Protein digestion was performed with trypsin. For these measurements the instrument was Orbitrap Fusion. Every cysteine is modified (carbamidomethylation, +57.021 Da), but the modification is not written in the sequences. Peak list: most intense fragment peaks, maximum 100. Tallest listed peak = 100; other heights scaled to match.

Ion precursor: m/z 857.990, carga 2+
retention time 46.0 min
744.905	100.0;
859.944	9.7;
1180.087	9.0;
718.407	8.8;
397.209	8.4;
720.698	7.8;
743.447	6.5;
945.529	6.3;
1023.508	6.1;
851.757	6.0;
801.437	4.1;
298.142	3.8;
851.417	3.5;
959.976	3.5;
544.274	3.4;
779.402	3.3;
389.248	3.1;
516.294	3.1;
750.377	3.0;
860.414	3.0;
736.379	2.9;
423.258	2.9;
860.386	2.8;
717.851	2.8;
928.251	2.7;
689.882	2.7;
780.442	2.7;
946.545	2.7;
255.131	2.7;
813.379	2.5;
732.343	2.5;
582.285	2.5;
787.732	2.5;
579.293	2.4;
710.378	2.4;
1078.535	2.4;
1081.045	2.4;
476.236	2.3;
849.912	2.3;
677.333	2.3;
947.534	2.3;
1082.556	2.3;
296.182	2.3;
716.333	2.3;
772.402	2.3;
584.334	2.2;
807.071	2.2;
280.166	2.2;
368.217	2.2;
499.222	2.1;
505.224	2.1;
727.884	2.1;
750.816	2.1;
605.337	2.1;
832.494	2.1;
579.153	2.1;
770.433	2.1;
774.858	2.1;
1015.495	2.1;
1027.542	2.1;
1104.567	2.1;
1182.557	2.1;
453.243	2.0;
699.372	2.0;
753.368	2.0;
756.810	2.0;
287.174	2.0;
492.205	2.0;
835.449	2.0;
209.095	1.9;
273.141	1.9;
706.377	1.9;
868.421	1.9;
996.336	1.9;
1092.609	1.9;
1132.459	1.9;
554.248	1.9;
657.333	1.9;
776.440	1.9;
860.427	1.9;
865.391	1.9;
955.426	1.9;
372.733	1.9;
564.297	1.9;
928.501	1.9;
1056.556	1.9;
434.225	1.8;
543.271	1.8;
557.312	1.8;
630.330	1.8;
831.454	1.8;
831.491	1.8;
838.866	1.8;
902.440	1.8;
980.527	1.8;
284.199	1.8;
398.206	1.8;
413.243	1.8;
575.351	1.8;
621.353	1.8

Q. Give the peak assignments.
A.
y(3) 389.248
y(6) 718.407
y(7) 831.491
y(8) 945.529
y(9) 1092.609
y(13)^2+ 744.905
y(14)^2+ 801.437
b(7) 770.433
y(8)-NH3 928.501
y(13)-NH3^2+ 736.379
b(9)-NH3 980.527
int PEAV 397.209
int PEAVF 544.274

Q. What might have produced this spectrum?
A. LIPEAVFNIESLITR, very high, 99%

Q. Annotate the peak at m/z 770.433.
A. Assignment for m/z 770.433: b(7), i.e. the first 7 residues (LIPEAVF), charge 1+.